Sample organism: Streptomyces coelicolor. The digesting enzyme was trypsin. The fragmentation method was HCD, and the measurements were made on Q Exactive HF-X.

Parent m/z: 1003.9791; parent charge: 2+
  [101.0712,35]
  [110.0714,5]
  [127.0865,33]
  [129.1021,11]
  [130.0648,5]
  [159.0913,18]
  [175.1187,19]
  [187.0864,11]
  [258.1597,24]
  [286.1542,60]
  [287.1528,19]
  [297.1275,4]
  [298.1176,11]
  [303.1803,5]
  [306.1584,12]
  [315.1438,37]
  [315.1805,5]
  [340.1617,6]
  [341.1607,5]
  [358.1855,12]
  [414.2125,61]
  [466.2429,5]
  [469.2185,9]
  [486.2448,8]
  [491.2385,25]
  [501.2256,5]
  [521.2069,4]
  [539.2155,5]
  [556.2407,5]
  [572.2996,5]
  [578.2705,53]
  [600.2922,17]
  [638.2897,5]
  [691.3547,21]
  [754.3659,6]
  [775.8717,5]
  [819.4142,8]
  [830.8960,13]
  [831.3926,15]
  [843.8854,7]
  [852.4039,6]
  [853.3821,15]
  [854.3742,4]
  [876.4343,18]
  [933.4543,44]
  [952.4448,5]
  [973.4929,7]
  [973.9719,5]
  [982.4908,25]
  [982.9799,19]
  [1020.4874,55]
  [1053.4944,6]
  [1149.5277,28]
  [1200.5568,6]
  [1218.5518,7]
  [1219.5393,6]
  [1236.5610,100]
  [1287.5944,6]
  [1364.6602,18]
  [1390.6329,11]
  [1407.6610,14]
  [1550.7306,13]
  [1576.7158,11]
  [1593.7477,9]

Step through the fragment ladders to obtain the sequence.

The neutral mass is 2005.944 Da for the 2+ precursor at m/z 1003.9791.

The y series is read from the C-terminus and starts from water plus a proton (19.018):
y1 175.1187: +156.1009 = R
y2 306.1584: +131.0397 = M
y4 491.2385: +185.0801 = perhaps A + N, or G + Q (order unknown)
y5 578.2705: +87.0320 = S
y6 691.3547: +113.0842 = L/I
y7 819.4142: +128.0595 = Q
y8 876.4343: +57.0201 = G
y9 933.4543: +57.0200 = G
y10 1020.4874: +87.0331 = S
y11 1149.5277: +129.0403 = E
y12 1236.5610: +87.0333 = S
y13 1407.6610: +171.1000 = K(+43.01)
y14 1593.7477: +186.0867 = W
What remains between the final y ion and the whole peptide (MH+)? 413.20 = residues left unassigned

Beginning at a proton (1.007), read the b ions from the N-terminus:
b2 286.1542: +285.1469 = perhaps E + R, or V + W (order unknown)
b3 414.2125: +128.0583 = Q
b4 600.2922: +186.0797 = W

That gives [gap 285.1469]QWK[+43.0058]SESGGQLS[gap 185.0801]MR; these steps do not settle the rest. L stands for leucine or isoleucine, which have the same mass.

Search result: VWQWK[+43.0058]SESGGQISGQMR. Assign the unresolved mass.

- VW: calculated 285.148, observed 285.1469
- GQ: calculated 185.080, observed 185.0801
Its calculated mass is 2005.943 Da, and the precursor gives 2005.944.

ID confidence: highly likely, 90%
Ions assigned: y12 (1236.5610), b3 (414.2125), b2 (286.1542), y10 (1020.4874), y5 (578.2705), y9 (933.4543), internal WQ (315.1438), immonium Q (101.0712), y11 (1149.5277), y4 (491.2385), a2 (258.1597), y6 (691.3547), y1 (175.1187), immonium W (159.0913), y8 (876.4343), b4 (600.2922), y13 (1407.6610), y2 (306.1584), internal WK[+43.0058] (358.1855), y13-NH3 (1390.6329), y14-NH3 (1576.7158), y14 (1593.7477), y7 (819.4142), internal QWK[+43.0058] (486.2448), y12-H2O (1218.5518), y12-NH3 (1219.5393), y15-H2O^2+ (852.4039), b5-NH3 (754.3659), a4 (572.2996), internal WQW (501.2256)